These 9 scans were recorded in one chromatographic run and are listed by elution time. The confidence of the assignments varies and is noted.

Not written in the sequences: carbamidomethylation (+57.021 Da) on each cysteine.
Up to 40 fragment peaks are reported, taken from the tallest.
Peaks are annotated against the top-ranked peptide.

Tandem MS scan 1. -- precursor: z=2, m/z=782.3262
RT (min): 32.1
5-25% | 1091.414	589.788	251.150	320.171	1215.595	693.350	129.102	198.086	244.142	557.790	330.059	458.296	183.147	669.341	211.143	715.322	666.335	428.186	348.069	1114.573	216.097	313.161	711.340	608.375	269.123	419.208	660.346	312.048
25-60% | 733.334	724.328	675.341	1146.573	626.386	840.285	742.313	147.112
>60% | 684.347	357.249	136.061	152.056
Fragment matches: 147.112 = y1 | 357.249 = y3 | 458.296 = y4 | 626.386 = y6 | 244.142 = b2 | 129.102 = y1-H2O | 608.375 = y6-H2O | 313.161 = b3-H3PO4 | 428.186 = b4-H3PO4 | 840.285 = b8-H3PO4 | 733.334 = prec-H3PO4(2+)
Candidates:
* RSS[+79.9663]DTSGS[+79.9663]PATPLK, low, 55%
* RS[+79.9663]SDTSGS[+79.9663]PATPLK, very low, 15%
* RSSDTS[+79.9663]GS[+79.9663]PATPLK, very low, 5%
* RSSDT[+79.9663]SGS[+79.9663]PATPLK, very low, 5%
The doubt is over which residue is modified.
Measured neutral mass: 1562.638 Da

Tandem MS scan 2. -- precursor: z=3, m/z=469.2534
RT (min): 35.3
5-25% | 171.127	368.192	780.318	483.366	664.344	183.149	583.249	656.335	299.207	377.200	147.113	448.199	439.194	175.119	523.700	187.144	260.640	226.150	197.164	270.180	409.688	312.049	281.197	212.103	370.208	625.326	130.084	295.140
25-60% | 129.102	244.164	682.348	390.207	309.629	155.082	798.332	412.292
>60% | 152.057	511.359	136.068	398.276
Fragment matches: 147.113 = y1 | 244.164 = y2 | 583.249 = y5 | 798.332 = y8 | 448.199 = y9(2+) | 299.207 = b3 | 398.276 = b4 | 511.359 = b5 | 129.102 = y1-H2O | 130.084 = y1-NH3 | 439.194 = y9-H2O(2+) | 281.197 = b3-H2O | 483.366 = a5 | 212.103 = PGG internal | 270.180 = AVV internal
Candidates:
* KAVVLPGGTATS[+79.9663]PK, moderate, 75%
* KAVVLPGGTAT[+79.9663]SPK, very low, 20%
The doubt is over which residue is modified.
Measured neutral mass: 1404.738 Da

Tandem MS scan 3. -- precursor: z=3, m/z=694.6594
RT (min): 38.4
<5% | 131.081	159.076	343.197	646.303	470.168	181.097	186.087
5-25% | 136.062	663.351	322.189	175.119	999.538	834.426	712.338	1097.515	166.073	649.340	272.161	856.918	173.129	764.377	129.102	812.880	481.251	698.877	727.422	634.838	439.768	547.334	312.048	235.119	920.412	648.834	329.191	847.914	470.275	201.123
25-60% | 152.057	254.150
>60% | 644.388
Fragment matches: 175.119 = y1 | 547.334 = y4 | 644.388 = y5 | 1097.515 = y9 | 712.338 = y13(2+) | 159.076 = b2 | 272.161 = b3 | 343.197 = b4 | 727.422 = y6-H3PO4 | 999.538 = y9-H3PO4 | 634.838 = y12-H3PO4(2+) | 663.351 = y13-H3PO4(2+) | 764.377 = y15-H3PO4(2+) | 856.918 = y17-H3PO4(2+) | 254.150 = b3-H2O | 131.081 = a2 | 173.129 = SI-CO internal | 186.087 = AN internal | 201.123 = SI internal | 470.275 = PPFK internal
Candidates:
* ASIANSDGPTAGSQT[+79.9663]PPFKR, high, 90%
* ASIANSDGPTAGS[+79.9663]QTPPFKR, very low, 5%
The doubt is over which residue is modified.
Measured neutral mass: 2080.956 Da; Residues whose order the peaks leave open: A1-S2, N5-D7, G8-A11, G12-T15, P17-K19

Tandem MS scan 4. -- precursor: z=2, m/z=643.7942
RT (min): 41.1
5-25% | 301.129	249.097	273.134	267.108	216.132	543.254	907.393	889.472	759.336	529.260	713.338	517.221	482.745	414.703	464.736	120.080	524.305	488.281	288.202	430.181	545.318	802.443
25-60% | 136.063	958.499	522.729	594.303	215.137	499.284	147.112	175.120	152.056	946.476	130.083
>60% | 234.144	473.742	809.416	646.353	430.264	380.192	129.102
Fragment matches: 147.112 = y1 | 234.144 = y2 | 430.264 = y4 | 907.393 = y7 | 522.729 = y8(2+) | 380.192 = b3 | 543.254 = b4 | 129.102 = y1-H2O | 216.132 = y2-H2O | 499.284 = y5-H3PO4 | 646.353 = y6-H3PO4 | 809.416 = y7-H3PO4 | 946.476 = y8-H3PO4 | 473.742 = y8-H3PO4(2+) | 759.336 = b6-H3PO4 | 215.137 = a2 | 249.097 = EH-H2O internal | 267.108 = EH internal | 273.134 = HY-CO internal | 301.129 = HY internal | 120.080 = Imm-F
Candidates:
* IEHYFS[+79.9663]PVSK, very high, 99%
Measured neutral mass: 1285.574 Da; Residues whose order the peaks leave open: I1-E2, F5-S6, P7-V8

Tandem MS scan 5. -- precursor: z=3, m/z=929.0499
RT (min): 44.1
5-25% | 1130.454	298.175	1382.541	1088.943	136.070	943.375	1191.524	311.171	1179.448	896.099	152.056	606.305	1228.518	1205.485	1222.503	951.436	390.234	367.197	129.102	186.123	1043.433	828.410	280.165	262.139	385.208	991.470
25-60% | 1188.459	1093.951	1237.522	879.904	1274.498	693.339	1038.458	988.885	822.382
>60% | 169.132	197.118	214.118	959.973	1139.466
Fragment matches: 262.139 = y2 | 390.234 = y3 | 606.305 = y5 | 693.339 = y6 | 822.382 = y7 | 1038.458 = y9 | 1188.459 = y20(2+) | 214.118 = b2 | 311.171 = b3 | 129.102 = y1-H2O | 1222.503 = y11-H3PO4 | 1382.541 = y12-H3PO4 | 988.885 = y17-H3PO4(2+) | 1088.943 = y19-H3PO4(2+) | 1139.466 = y20-H3PO4(2+) | 1179.448 = y20-H2O(2+) | 1237.522 = y22-H3PO4(2+) | 186.123 = a2 | 280.165 = PVT-H2O internal | 298.175 = PVT internal | 385.208 = PVTS internal
Candidates:
* VNPVTSLSENYTCS[+79.9663]DSEESSEKDK, high, 85%
Measured neutral mass: 2784.128 Da; Residues whose order the peaks leave open: V1-N2, T5-D15, S16-E17, S20-E21, D23-K24

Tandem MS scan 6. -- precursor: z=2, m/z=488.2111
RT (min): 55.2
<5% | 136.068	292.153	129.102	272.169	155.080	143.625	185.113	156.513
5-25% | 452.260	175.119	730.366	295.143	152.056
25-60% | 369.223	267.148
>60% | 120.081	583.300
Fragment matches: 175.119 = y1 | 272.169 = y2 | 369.223 = y3 | 295.143 = b2 | 452.260 = y4-H3PO4 | 583.300 = y5-H3PO4 | 292.153 = y5-H3PO4(2+) | 730.366 = y6-H3PO4 | 267.148 = a2 | 120.081 = Imm-F
Candidates:
* FFMT[+79.9663]PPR, very high, 99%
Measured neutral mass: 974.408 Da; Residues whose order the peaks leave open: M3-T4

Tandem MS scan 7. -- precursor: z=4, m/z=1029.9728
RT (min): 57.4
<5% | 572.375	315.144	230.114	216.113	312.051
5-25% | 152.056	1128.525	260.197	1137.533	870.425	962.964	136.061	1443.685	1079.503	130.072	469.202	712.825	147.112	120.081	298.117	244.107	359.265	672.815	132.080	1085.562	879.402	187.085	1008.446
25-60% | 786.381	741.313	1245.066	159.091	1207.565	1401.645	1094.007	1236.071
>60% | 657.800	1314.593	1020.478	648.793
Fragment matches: 147.112 = y1 | 260.197 = y2 | 359.265 = y3 | 572.375 = y5 | 1314.593 = y11 | 657.800 = y11(2+) | 741.313 = b7 | 1079.503 = b11 | 1207.565 = b12 | 672.815 = b13(2+) | 1443.685 = b14 | 786.381 = b15(2+) | 870.425 = b17(2+) | 962.964 = b19(2+) | 1020.478 = b20(2+) | 1094.007 = b21(2+) | 1137.533 = b22(2+) | 1245.066 = b25(2+) | 648.793 = y11-H2O(2+) | 712.825 = y12-H2O(2+) | 1128.525 = b22-H2O(2+) | 1236.071 = b25-H2O(2+) | 216.113 = GW-CO internal | 244.107 = GW internal | 315.144 = WQ internal | 469.202 = PAGQD internal | 120.081 = Imm-F | 159.091 = Imm-W
Candidates:
* [-17.0265]-QATADRDPAGLQHVQPAGQDFSASGWQPGTEY[+79.9663]DNVVLK, moderate, 80%
* [-17.0265]-QATADRDPAGLQHVQPAGQDFSASGWQPGT[+79.9663]EYDNVVLK, very low, 10%
The doubt is over which residue is modified.
Measured neutral mass: 4115.862 Da

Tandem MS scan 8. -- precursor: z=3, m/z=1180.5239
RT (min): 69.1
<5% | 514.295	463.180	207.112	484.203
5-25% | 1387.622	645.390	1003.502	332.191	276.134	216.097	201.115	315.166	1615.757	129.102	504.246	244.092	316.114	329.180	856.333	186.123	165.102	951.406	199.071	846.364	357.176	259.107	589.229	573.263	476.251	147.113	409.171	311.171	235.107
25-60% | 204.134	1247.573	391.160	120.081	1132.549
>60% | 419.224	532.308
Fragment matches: 147.113 = y1 | 204.134 = y2 | 332.191 = y3 | 419.224 = y4 | 532.308 = y5 | 645.390 = y6 | 1003.502 = y9 | 1132.549 = y10 | 1247.573 = y11 | 276.134 = b2 | 391.160 = b3 | 504.246 = b4 | 951.406 = b9 | 129.102 = y1-H2O | 186.123 = y2-H2O | 315.166 = y3-NH3 | 514.295 = y5-H2O | 1387.622 = y13-H3PO4 | 259.107 = b2-NH3 | 573.263 = b5-H2O | 846.364 = b8-H2O | 476.251 = a4 | 207.112 = SF-CO internal | 216.097 = SQ internal | 235.107 = SF internal | 244.092 = QD internal | 311.171 = ISQ-H2O internal | 316.114 = AED internal | 329.180 = ISQ internal | 357.176 = QDL internal | 463.180 = FAED internal | 120.081 = Imm-F
Candidates:
* FQDLSEGSSISQLSFAEDIS[+79.9663]ADEDDQILSQGK, high, 85%
Measured neutral mass: 3538.550 Da; Residues whose order the peaks leave open: F1-Q2, S5-S9, I10-A21, D24-Q26

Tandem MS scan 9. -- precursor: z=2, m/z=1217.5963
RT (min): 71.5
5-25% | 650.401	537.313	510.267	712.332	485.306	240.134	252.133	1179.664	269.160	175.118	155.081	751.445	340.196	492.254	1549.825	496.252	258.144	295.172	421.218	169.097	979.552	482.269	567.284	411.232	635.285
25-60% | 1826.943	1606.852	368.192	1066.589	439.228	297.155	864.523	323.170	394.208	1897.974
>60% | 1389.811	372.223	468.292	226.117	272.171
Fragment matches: 175.118 = y1 | 272.171 = y2 | 468.292 = y4 | 635.285 = y5 | 155.081 = b2 | 226.117 = b3 | 297.155 = b4 | 368.192 = b5 | 439.228 = b6 | 510.267 = b7 | 567.284 = b8 | 537.313 = y5-H3PO4 | 650.401 = y6-H3PO4 | 751.445 = y7-H3PO4 | 864.523 = y8-H3PO4 | 979.552 = y9-H3PO4 | 1066.589 = y10-H3PO4 | 1179.664 = y11-H3PO4 | 1389.811 = y13-H3PO4 | 1549.825 = y14-H3PO4 | 1606.852 = y15-H3PO4 | 1826.943 = y17-H3PO4 | 1897.974 = y18-H3PO4 | 421.218 = b6-H2O | 492.254 = b7-H2O | 712.332 = b9-H2O | 269.160 = a4 | 340.196 = a5 | 411.232 = a6 | 482.269 = a7 | 169.097 = PA internal | 240.134 = PAA internal
Candidates:
* GPAAAAAGYGCPLLSDLTLS[+79.9663]PVPR, very high, 99%
Measured neutral mass: 2433.178 Da; Residues whose order the peaks leave open: G1-P2, Y9-L19, P21-V22

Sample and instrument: In terms of species, the sample is from Homo sapiens. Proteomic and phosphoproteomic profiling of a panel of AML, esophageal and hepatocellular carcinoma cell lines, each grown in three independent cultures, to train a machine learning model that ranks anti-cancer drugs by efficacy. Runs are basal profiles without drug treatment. Sample details: material: cancer cell line. Protein cleavage by trypsin. The instrument used was Q Exactive Plus.